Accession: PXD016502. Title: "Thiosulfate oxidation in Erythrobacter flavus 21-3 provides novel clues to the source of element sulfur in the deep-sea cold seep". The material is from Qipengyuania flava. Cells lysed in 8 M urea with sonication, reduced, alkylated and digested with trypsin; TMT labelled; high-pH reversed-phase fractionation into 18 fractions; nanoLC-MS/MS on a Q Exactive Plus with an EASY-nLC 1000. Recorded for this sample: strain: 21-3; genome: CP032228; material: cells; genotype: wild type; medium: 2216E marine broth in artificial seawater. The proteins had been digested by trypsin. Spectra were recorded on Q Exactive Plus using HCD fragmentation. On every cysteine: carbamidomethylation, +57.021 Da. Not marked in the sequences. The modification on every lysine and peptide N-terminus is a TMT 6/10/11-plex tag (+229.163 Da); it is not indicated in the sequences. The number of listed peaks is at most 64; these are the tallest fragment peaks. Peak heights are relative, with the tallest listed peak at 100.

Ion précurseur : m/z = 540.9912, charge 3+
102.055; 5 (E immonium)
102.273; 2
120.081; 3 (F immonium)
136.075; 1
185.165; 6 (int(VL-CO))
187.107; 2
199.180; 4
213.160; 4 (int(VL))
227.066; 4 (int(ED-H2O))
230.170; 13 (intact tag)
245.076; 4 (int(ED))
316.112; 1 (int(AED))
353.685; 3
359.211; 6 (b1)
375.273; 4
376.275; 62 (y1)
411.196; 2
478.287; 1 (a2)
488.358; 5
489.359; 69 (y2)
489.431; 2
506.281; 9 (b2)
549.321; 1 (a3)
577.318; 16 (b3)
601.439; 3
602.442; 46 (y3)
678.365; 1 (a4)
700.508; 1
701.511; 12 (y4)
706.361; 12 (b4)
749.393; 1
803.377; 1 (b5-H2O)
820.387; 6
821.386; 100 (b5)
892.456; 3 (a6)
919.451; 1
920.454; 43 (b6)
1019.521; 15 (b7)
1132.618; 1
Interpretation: EFAEDVVLLK
How sure: near certain, 99%
Other possibilities: n/a
Molecular formula: C70[13C]8H127N13[15N]2O21
Calculated monoisotopic mass: 1619.9540 Da
Mass error: -1.4 ppm
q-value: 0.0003
Protein match: Acetylglutamate kinase (argB, A0A3T1CFK4)
Protein's organism: Qipengyuania flava